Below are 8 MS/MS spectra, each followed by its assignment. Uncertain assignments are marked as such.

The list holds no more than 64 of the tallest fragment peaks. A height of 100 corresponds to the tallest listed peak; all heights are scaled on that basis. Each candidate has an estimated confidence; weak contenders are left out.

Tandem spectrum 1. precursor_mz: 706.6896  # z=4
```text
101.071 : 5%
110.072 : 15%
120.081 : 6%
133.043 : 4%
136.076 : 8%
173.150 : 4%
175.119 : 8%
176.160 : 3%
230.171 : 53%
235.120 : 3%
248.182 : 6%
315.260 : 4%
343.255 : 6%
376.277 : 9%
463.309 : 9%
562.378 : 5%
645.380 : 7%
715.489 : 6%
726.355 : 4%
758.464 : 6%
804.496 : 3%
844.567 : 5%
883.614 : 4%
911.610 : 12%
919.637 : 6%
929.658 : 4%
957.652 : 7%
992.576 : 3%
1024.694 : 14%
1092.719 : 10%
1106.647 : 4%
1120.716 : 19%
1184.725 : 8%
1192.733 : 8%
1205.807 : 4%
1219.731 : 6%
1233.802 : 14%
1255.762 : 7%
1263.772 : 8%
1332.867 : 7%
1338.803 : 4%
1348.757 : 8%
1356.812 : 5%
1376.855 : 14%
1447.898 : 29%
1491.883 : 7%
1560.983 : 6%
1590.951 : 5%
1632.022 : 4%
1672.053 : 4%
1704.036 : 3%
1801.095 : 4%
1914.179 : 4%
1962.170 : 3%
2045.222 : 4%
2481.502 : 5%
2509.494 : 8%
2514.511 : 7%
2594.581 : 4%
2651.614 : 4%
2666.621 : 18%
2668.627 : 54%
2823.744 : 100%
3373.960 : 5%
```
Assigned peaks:
* 136.076 = imm Y
* 230.171 = tag ion
* 315.260 = a1
* 343.255 = b1
* 376.277 = y1
* 463.309 = y2
* 562.378 = y3
* 844.567 = b4
* 919.637 = y4
* 929.658 = a5
* 957.652 = b5
* 1092.719 = a6
* 1120.716 = b6
* 1192.733 = y7
* 1205.807 = a7
* 1233.802 = b7
* 1263.772 = y8
* 1332.867 = b8
* 1376.855 = y9
* 1447.898 = b9
* 1491.883 = y10
* 1560.983 = b10
* 1590.951 = y11
* 1632.022 = b11
* 1704.036 = y12
* 1962.170 = y14-H2O
* 2481.502 = y17
* 2823.744 = precursor
Likeliest peptide: (tmt)-LSGK(tmt)LYLVDLAGSEK(tmt)VSK(tmt) [very high, 99%]
Order not shown by the fragments: S2-K4, G12-E14

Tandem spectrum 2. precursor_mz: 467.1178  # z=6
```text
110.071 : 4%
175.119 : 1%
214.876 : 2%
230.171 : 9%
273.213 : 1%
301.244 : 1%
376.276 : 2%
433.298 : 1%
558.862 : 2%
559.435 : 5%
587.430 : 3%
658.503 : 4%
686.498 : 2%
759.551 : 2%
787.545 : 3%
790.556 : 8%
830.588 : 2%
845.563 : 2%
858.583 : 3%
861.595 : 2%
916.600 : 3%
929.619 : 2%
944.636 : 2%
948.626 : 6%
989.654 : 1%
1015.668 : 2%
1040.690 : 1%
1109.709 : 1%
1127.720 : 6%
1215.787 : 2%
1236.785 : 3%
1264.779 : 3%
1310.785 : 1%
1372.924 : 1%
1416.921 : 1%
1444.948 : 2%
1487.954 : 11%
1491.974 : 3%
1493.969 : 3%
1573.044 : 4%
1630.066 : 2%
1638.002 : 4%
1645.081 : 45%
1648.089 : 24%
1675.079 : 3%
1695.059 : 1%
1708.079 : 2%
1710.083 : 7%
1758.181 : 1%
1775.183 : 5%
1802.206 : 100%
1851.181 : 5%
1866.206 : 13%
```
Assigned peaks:
* 110.071 = imm H
* 230.171 = tag ion
* 376.276 = y1
* 433.298 = y2
* 790.556 = y3
* 861.595 = y4
* 948.626 = y5
* 1040.690 = b6
* 1109.709 = b7-H2O
* 1127.720 = b7
* 1236.785 = a8
* 1264.779 = b8
Likeliest peptide: (tmt)-IK(tmt)PAATSHVEGSGGVSAK(tmt)GK(tmt) [high, 90%]
Order not shown by the fragments: I1-T6, V9-V15

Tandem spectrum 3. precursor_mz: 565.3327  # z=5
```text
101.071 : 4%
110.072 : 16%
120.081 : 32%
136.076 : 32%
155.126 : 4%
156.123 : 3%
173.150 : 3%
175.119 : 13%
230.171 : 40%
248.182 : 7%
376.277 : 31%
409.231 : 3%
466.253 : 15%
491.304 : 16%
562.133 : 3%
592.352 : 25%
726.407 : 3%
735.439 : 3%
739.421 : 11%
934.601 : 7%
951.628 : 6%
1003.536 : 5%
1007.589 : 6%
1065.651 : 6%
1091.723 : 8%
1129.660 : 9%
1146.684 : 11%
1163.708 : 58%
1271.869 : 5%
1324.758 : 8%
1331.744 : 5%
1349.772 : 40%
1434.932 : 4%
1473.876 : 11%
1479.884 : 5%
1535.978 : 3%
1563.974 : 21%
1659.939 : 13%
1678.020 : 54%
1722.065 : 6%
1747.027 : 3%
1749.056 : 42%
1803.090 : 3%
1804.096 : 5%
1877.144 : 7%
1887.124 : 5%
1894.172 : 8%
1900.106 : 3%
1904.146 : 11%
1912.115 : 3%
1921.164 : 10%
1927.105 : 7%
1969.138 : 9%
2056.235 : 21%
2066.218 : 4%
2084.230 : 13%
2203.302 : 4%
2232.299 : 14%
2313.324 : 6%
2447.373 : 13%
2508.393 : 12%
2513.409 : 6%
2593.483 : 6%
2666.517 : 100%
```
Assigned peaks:
* 110.072 = imm H
* 120.081 = imm F
* 136.076 = imm Y
* 230.171 = tag ion
* 376.277 = y1
* 491.304 = y2
* 592.352 = y3
* 739.421 = y4
* 934.601 = b4-NH3
* 951.628 = b4
* 1003.536 = y6
* 1146.684 = b6-NH3
* 1163.708 = b6
* 1349.772 = b8
* 1473.876 = y8
* 1659.939 = y10
* 1803.090 = b10-NH3
* 1804.096 = b10-NH3 13C
* 1904.146 = b11-NH3
* 1921.164 = b11
* 2056.235 = a12
* 2066.218 = b12-H2O
* 2084.230 = b12
* 2447.373 = b15
Likeliest peptide: (tmt)-HAK(tmt)RPDADLK(tmt)TYFTDK(tmt) [very high, 98%]
Order not shown by the fragments: H1-R4, P5-D6, A7-D8, L9-K10

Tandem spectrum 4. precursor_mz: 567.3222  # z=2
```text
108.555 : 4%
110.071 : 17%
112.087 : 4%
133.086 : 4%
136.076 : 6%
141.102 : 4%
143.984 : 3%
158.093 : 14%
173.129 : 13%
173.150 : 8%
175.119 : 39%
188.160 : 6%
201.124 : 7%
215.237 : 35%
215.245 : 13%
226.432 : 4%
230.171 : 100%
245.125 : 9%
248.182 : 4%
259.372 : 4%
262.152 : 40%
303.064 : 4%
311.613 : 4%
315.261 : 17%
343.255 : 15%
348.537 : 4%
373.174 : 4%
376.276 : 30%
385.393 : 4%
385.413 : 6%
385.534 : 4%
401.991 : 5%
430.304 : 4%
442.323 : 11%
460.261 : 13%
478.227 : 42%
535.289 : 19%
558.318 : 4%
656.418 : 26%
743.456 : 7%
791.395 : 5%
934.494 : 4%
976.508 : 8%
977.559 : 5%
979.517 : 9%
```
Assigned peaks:
* 112.087 = imm R-NH3
* 158.093 = y1-NH3
* 175.119 = y1
* 230.171 = tag ion
* 245.125 = y2-NH3
* 262.152 = y2
* 315.261 = a1
* 343.255 = b1
* 442.323 = b2
* 478.227 = y4
* 558.318 = precursor-H2O++
* 656.418 = b4
* 743.456 = b5
* 791.395 = y7
Likeliest peptide: (tmt)-IVVDSESR [high, 85%]; something else [very low, 15%]
Order not shown by the fragments: V3-D4

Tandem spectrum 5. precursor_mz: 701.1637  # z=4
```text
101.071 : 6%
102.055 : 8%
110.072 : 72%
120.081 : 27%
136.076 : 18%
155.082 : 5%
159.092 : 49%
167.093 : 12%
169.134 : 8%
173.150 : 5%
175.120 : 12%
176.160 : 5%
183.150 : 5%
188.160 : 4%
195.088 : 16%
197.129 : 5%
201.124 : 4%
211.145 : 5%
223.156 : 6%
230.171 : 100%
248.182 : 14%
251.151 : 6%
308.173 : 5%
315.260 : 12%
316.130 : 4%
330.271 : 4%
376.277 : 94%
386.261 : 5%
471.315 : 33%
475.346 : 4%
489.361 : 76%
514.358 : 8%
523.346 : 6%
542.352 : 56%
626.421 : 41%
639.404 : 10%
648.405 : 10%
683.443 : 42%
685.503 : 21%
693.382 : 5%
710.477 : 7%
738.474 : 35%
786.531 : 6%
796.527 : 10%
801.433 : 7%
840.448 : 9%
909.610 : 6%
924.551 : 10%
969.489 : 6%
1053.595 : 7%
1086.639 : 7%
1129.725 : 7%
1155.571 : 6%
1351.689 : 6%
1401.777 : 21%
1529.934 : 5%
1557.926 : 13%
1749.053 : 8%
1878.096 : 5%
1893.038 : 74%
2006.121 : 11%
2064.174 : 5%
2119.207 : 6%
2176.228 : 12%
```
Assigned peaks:
* 101.071 = imm Q
* 102.055 = imm E
* 110.072 = imm H
* 120.081 = imm F
* 136.076 = imm Y
* 159.092 = imm W
* 167.093 = int(GH-CO)
* 169.134 = int(PV-CO)
* 195.088 = int(GH)
* 197.129 = int(PV)
* 223.156 = int(HL-CO)
* 230.171 = tag ion
* 251.151 = int(HL)
* 308.173 = int(LGH)
* 315.260 = a1
* 316.130 = int(WE)
* 376.277 = y1
* 471.315 = b2
* 489.361 = y2
* 514.358 = a3
* 542.352 = b3
* 626.421 = y3
* 639.404 = b4
* 683.443 = y4
* 693.382 = int(K(tmt)YGD)
* 710.477 = a5
* 738.474 = b5
* 796.527 = y5
* 909.610 = y6
* 924.551 = b6
* 1053.595 = b7
* 1529.934 = a9
* 1557.926 = b9
* 1749.053 = y11
* 1878.096 = y12
* 1893.038 = b12
* 2006.121 = b13
* 2064.174 = y13
* 2119.207 = b14
* 2176.228 = b15
Likeliest peptide: (tmt)-LQAPVWEFK(tmt)YGDLLGHLK(tmt) [very high, 99%]
Order not shown by the fragments: L1-Q2, F8-K9, Y10-D12

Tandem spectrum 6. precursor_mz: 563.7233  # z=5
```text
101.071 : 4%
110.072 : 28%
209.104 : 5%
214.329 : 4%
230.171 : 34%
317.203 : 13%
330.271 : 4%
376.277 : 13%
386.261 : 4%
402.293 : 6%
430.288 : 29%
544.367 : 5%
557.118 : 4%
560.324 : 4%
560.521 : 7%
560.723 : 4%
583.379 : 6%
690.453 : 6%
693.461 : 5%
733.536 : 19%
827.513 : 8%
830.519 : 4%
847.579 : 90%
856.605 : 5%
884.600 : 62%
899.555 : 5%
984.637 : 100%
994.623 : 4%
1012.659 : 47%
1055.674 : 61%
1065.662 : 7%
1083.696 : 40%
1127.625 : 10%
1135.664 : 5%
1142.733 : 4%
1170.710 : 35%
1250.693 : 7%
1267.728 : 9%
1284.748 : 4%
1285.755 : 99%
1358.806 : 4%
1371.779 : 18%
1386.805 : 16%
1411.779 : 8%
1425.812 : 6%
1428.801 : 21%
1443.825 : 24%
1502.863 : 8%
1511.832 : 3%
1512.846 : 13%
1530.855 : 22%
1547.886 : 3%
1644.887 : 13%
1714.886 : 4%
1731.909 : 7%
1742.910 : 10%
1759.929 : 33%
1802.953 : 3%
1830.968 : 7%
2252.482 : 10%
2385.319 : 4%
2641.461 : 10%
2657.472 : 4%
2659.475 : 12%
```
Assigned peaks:
* 101.071 = imm Q
* 110.072 = imm H
* 209.104 = int(AH)
* 230.171 = tag ion
* 317.203 = b1
* 376.277 = y1
* 402.293 = a2
* 430.288 = b2
* 560.324 = precursor-NH3^5
* 560.521 = precursor-NH3^5 13C
* 560.723 = precursor-NH3^5 13C2
* 583.379 = int(PK(tmt)Q)
* 733.536 = y2
* 847.579 = y3
* 856.605 = a4
* 884.600 = b4
* 984.637 = y4
* 1012.659 = b5
* 1055.674 = y5
* 1083.696 = b6
* 1284.748 = y7
* 1285.755 = b8
* 1358.806 = a9
* 1371.779 = y8
* 1386.805 = b9
* 1411.779 = y9-NH3
* 1425.812 = b10-H2O
* 1428.801 = y9
* 1443.825 = b10
* 1502.863 = a11
* 1511.832 = y10-H2O
* 1512.846 = b11-H2O
* 1530.855 = b11
* 1644.887 = b12
* 1714.886 = y12-NH3
* 1731.909 = y12
* 1742.910 = b13-NH3
* 1759.929 = b13
* 1802.953 = y13
* 1830.968 = b14
* 2385.319 = y16
Likeliest peptide: (tmt)-SLPK(tmt)QASDTGSNDAHNK(tmt)K(tmt) [very high, 99%]
Order not shown by the fragments: P3-K4, S7-D8

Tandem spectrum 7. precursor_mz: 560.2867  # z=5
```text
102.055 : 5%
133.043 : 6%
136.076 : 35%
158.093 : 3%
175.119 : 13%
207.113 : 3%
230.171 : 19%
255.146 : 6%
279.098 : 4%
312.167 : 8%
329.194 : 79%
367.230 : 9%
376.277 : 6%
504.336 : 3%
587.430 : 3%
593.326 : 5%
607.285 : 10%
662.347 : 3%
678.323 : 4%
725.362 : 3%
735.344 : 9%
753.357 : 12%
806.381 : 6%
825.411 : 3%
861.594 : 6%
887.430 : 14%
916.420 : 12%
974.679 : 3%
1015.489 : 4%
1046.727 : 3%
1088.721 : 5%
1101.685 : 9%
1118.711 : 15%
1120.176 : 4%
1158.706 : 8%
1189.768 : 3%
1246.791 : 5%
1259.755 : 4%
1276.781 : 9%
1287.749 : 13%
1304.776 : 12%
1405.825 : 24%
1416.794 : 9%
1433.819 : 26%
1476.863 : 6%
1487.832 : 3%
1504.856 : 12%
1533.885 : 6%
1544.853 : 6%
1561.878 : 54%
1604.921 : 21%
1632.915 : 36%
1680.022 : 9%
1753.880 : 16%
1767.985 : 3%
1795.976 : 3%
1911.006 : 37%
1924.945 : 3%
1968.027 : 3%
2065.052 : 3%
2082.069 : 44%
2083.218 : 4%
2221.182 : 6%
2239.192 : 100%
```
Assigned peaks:
* 102.055 = imm E
* 133.043 = imm C(cam)
* 136.076 = imm Y
* 230.171 = tag ion
* 367.230 = b1
* 376.277 = y1
* 504.336 = y2
* 593.326 = b3
* 725.362 = a4
* 735.344 = b4-H2O
* 753.357 = b4
* 861.594 = y3
* 916.420 = b5
* 974.679 = y4
* 1015.489 = b6
* 1088.721 = y5
* 1189.768 = y6
* 1246.791 = y7
Likeliest peptide: (tmt)-HPEC(cam)YVC(cam)TDC(cam)GTNLK(tmt)QK(tmt) [high, 90%]
Order not shown by the fragments: P2-E3, C7-C10

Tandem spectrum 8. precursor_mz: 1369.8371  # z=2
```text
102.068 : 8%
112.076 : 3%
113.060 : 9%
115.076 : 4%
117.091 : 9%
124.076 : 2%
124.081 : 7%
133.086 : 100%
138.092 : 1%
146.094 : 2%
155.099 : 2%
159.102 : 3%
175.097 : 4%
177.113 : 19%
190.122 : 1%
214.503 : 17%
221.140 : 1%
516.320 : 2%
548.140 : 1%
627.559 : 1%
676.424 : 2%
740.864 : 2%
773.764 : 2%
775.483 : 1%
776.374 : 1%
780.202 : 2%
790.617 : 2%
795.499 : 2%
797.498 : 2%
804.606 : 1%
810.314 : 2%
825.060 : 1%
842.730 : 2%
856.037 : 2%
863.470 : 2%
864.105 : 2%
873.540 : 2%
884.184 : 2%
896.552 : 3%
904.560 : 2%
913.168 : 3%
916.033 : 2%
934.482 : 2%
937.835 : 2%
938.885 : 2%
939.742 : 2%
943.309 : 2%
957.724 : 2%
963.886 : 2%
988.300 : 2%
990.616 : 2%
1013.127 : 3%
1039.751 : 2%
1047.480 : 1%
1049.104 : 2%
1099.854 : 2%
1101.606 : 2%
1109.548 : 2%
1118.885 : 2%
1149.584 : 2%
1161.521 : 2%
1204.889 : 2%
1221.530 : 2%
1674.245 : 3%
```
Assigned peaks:
* 873.540 = b7
Likeliest peptide: (tmt)-GVFVVAAK(tmt)RTPFGAYGGLLK(tmt) [low, 60%]; (tmt)-ATASSLLLILQRPTSSQPRLK(tmt) [very low, 10%]; something else [very low, 30%]

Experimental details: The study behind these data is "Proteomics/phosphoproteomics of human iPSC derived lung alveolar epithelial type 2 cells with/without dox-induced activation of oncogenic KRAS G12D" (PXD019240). Taxonomy: Homo sapiens. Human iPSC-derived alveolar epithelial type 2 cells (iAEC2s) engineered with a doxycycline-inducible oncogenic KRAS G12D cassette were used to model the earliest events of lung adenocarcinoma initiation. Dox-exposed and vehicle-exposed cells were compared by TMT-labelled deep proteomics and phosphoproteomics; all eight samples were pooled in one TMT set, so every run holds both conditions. Digestion: trypsin. Tandem mass spectra were obtained on Q Exactive HF-X. Fragment m/z values are singly charged equivalents where a charge could be assigned, and as recorded otherwise.